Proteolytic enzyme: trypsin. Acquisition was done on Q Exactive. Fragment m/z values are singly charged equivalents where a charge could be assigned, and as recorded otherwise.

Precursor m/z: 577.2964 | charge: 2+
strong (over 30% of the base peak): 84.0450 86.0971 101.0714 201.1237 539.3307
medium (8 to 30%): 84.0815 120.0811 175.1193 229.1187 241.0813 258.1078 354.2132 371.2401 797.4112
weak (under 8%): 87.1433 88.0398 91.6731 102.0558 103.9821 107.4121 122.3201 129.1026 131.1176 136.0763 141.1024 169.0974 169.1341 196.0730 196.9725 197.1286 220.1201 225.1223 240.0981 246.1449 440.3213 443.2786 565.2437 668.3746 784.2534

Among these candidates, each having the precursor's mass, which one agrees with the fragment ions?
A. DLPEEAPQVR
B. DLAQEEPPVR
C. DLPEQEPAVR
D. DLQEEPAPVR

The answer is D. Ion types: b and y; matched: 2 for A, 3 for B, 2 for C and 6 for D.

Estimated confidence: confident
Fragment ions:
- y1, 175.1193
- y3, 371.2401
- y5, 539.3307
- y6, 668.3746
- y7, 797.4112
- b2, 229.1187
- y3-NH3, 354.2132
- a1, 88.0398
- a2, 201.1237
- int PA-CO, 141.1024
- int PA, 169.0974
- int PV-CO, 169.1341
- int PV, 197.1286
- int QE-H2O, 240.0981
- int QE, 258.1078
- immonium E-H2O, 84.0450
- immonium L/I, 86.0971
- immonium Q, 101.0714
- immonium E, 102.0558